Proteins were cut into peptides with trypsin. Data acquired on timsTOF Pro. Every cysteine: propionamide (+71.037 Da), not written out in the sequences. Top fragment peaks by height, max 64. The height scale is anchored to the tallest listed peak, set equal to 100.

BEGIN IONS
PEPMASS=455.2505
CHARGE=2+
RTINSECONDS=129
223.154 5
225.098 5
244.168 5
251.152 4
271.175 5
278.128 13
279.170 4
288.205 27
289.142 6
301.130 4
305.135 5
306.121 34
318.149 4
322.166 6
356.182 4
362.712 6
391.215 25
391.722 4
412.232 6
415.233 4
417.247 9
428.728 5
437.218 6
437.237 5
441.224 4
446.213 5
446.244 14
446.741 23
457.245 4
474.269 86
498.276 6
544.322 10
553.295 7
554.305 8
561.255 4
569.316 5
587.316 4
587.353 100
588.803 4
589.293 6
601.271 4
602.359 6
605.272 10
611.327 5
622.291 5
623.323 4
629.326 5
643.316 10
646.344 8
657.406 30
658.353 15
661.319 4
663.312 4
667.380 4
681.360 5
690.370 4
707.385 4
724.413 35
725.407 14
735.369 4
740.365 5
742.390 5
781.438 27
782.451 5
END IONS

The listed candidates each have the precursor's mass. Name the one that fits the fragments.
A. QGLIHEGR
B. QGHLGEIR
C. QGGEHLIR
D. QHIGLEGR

Choice B, QGHLGEIR.

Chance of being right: 99%
Peak annotations: y2 +IR = 288.205, y3 +E = 417.247, y4 +G = 474.269, y5 +L = 587.353, y6 +H = 724.413, y6^2+ = 362.712, y7 +G = 781.438, y7^2+ = 391.215, b6 = 622.291, b7 +I = 735.369, y2-NH3 = 271.175, y4-NH3 = 457.245, y6-NH3 = 707.385, b3-H2O = 305.135, b3-NH3 = 306.121, b6-NH3 = 605.272, precursor-H2O^2+ = 446.244, precursor-NH3^2+ = 446.741, internal-HL-CO = 223.154, internal-HL = 251.152, internal-HLGE = 437.218